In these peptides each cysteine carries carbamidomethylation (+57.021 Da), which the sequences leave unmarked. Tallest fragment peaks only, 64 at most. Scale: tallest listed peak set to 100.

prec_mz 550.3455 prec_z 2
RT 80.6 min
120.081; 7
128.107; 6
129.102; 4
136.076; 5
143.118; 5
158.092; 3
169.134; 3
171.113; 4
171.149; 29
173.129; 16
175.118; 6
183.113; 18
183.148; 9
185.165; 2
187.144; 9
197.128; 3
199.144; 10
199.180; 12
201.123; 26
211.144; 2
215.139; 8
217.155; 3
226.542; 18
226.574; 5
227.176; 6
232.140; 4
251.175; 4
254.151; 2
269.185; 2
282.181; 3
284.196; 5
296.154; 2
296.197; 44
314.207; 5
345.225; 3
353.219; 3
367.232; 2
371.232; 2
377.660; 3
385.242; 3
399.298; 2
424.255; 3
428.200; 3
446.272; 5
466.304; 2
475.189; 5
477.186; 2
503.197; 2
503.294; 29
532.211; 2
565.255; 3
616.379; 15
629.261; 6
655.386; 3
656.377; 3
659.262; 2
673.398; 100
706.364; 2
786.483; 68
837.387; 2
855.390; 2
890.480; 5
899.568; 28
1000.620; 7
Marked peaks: 175.118: y1 | 232.140: y2 | 345.225: y3 | 446.272: y4 | 503.294: y5 | 616.379: y6 | 673.398: y7 | 786.483: y8 | 899.568: y9 | 1000.620: y10 | 201.123: b2 | 314.207: b3 | 158.092: y1-17 | 655.386: y7-18 | 656.377: y7-17 | 183.113: b2-18 | 296.197: b3-18 | 466.304: b5-18 | 173.129: a2 | 143.118: int. LG-28 | 171.113: int. LG | 187.144: int. TI-28 | 197.128: int. TI-18 | 199.180: int. IL-28 | 215.139: int. TI | 227.176: int. IL | 284.196: int. ILG | 385.242: int. TILG
Sequences that fit: {"VTILGLGTIGR": 0.99}
Elemental formula: C49H90N14O14; Monoisotopic mass: 1098.6761 Da; Precursor mass error: +0.3 ppm; Backbone bonds with an ion: 10 of 10; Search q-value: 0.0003; Source protein: Hydroxyacid dehydrogenase (CBS1_01925, A0ABX5QQI4); Organism: Fervidobacterium changbaicum; Observed mass: 1098.676 Da; Residues the ladder does not order: none

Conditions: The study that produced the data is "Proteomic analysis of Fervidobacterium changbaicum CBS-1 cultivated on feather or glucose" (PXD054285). Source organism: Fervidobacterium changbaicum. Conditions of this sample: strain: CBS-1; genome: CP026721. Proteins were digested with trypsin. What were the spectra measured on? Orbitrap Exploris 480.